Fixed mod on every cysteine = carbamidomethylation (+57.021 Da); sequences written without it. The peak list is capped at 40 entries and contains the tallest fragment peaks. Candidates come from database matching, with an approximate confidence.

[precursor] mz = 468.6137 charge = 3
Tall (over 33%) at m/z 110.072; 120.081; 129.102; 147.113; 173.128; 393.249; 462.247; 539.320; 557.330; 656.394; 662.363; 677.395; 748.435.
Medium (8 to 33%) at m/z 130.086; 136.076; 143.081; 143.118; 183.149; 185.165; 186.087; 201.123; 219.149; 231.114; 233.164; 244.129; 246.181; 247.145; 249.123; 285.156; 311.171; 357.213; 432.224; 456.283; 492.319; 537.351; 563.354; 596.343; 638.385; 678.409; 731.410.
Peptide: KDIVTVANAVFVK (confident, 99%)
PTMs: none | Error: +0.6 ppm | Explained intensity: 70% | From protein: Glia-derived nexin (SERPINE2, P07093) | Order taken from the database: K1-D2
Peak annotations:
147.113	y1 +K
246.181	y2 +V
393.249	y3 +F
492.319	y4 +V
563.354	y5 +A
677.395	y6 +N
748.435	y7 +A
244.129	b2 +KD
357.213	b3 +I
456.283	b4 +V
557.330	b5 +T
656.394	b6 +V
129.102	y1-H2O
130.086	y1-NH3
731.410	y7-NH3
539.320	b5-H2O
638.385	b6-H2O
173.128	VT-CO internal
186.087	AN internal
201.123	VT internal
219.149	VF-CO internal
247.145	VF internal
285.156	VAN internal
432.224	NAVF internal
120.081	imm(F)

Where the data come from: Derived from Homo sapiens. The sample: strain: HCA2-hTert; material: primary fibroblasts; genotype: ATG5 knockout; treatment: heavy SILAC labeling (13C6 Arg, 13C6 Lys); time: 4 days of labeling; medium: SILAC MEM with 15% dialyzed FBS; setting: confluent quiescent culture; fraction: 7. Peptides were fragmented with HCD.